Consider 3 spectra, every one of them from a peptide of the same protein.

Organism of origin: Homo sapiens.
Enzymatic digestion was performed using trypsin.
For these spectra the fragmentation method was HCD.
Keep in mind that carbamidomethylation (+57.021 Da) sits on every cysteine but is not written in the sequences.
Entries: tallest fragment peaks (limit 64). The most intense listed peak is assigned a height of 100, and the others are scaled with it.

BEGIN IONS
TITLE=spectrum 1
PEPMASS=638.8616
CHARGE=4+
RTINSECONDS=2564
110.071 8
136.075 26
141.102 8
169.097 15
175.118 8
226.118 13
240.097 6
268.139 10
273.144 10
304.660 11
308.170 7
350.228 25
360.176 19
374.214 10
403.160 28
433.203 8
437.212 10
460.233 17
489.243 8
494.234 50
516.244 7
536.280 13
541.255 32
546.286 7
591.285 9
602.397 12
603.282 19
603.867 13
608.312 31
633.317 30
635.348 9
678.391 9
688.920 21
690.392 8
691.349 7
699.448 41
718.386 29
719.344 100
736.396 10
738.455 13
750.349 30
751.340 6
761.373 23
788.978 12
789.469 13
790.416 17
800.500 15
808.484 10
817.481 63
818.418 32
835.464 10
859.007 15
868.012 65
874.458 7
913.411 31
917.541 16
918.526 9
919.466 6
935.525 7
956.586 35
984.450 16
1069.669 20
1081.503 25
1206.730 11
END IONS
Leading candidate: [-17.0265]-QRPEPQVTGTVGLHLGVTPSVIRK, probability 0.99
Fragment assignments: {"immonium H": 110.071, "internal PQ": 226.118, "b2": 268.139, "internal GLH": 308.170, "y6(2+)": 350.228, "b6(2+)": 360.176, "b8(2+)": 460.233, "b4": 494.234, "b5": 591.285, "y5": 602.397, "y11(2+)": 603.867, "b12-H2O(2+)": 608.312, "y13(2+)": 688.920, "a6": 691.349, "y6": 699.448, "b6": 719.344, "y14(2+)": 738.455, "y15(2+)": 788.978, "b15-NH3(2+)": 790.416, "y7": 800.500, "y16-H2O(2+)": 808.484, "y16(2+)": 817.481, "b7": 818.418, "y17-H2O(2+)": 859.007, "y17(2+)": 868.012, "y18(2+)": 917.541, "b8": 919.466, "y9": 956.586, "y10": 1069.669, "y11": 1206.730}

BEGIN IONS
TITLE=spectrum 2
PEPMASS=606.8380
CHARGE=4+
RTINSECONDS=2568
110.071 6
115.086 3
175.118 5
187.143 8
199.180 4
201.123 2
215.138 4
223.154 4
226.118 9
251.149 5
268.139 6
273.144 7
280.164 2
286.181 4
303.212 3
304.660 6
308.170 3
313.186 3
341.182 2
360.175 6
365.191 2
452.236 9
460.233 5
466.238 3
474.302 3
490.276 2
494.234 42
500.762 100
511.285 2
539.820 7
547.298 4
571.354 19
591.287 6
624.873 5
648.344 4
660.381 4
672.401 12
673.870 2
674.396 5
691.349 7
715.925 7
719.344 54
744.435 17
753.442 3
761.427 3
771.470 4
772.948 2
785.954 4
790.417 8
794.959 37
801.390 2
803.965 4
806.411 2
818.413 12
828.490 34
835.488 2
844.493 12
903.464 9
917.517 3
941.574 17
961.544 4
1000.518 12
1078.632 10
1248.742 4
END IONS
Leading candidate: [-17.0265]-QRPEPQVTGTVGLHLGVTPSVIR, probability 0.99
Fragment assignments: {"immonium H": 110.071, "y1": 175.118, "internal VT": 201.123, "internal LH-CO": 223.154, "internal PQ": 226.118, "internal LH": 251.149, "b2": 268.139, "y5(2+)": 286.181, "internal GLH": 308.170, "b6(2+)": 360.175, "b3": 365.191, "b8(2+)": 460.233, "a4": 466.238, "y4": 474.302, "b4": 494.234, "y10(2+)": 539.820, "y5": 571.354, "b5": 591.287, "y12(2+)": 624.873, "y6": 672.401, "a6": 691.349, "y14-H2O(2+)": 715.925, "b6": 719.344, "y15-H2O(2+)": 744.435, "y15(2+)": 753.442, "y7": 771.470, "b15-NH3(2+)": 790.417, "y16-H2O(2+)": 794.959, "b7-NH3": 801.390, "y16(2+)": 803.965, "b7": 818.413, "y8": 828.490, "y17-H2O(2+)": 844.493, "y9": 941.574, "y10": 1078.632, "y12": 1248.742}

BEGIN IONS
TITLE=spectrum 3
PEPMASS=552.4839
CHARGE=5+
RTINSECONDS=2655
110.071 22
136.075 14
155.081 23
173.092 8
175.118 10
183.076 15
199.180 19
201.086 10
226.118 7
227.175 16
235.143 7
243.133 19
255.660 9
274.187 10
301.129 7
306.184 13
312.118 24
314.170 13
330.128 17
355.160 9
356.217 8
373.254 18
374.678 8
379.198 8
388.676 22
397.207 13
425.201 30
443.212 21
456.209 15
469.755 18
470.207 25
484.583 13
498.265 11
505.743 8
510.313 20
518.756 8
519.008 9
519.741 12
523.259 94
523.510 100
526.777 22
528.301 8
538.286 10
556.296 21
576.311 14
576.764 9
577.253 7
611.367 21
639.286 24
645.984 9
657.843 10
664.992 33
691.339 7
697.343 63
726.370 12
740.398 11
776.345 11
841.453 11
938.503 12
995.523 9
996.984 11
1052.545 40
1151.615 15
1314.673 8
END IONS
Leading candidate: Q[+0.9840]AELLLPGAEFHHYVGGPTETHVVR, probability 0.99
Fragment assignments: {"immonium H": 110.071, "immonium Y": 136.075, "internal PG": 155.081, "a2": 173.092, "y1": 175.118, "b2-H2O": 183.076, "internal LL-CO": 199.180, "b2": 201.086, "internal PGA": 226.118, "internal LL": 227.175, "internal EL": 243.133, "y4(2+)": 255.660, "y2": 274.187, "internal HY": 301.129, "y5(2+)": 306.184, "b3-H2O": 312.118, "internal AEL": 314.170, "b3": 330.128, "internal PGAE": 355.160, "internal ELL": 356.217, "y3": 373.254, "b4-H2O": 425.201, "b4": 443.212, "y8(2+)": 469.755, "y13(3+)": 484.583, "y9(2+)": 498.265, "y4": 510.313, "y10(2+)": 526.777, "a5": 528.301, "b5-H2O": 538.286, "b5": 556.296, "y11(2+)": 576.311, "internal PGAEFH": 639.286, "y17(3+)": 645.984, "y12(2+)": 657.843, "y18(3+)": 664.992, "y19(3+)": 697.343, "y13(2+)": 726.370, "y6": 740.398, "y7": 841.453, "y8": 938.503, "y9": 995.523, "y18(2+)": 996.984, "y10": 1052.545, "y11": 1151.615, "y12": 1314.673}

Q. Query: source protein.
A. Tripeptidyl-peptidase 1 (TPP1, O14773).

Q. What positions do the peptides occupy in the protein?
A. QAELLLPGAEFHHYVGGPTETHVVR (128-152), QRPEPQVTGTVGLHLGVTPSVIR (184-206), QRPEPQVTGTVGLHLGVTPSVIRK (184-207).

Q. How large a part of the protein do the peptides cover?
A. The peptides include 49 of the 563 residues of the protein (9%).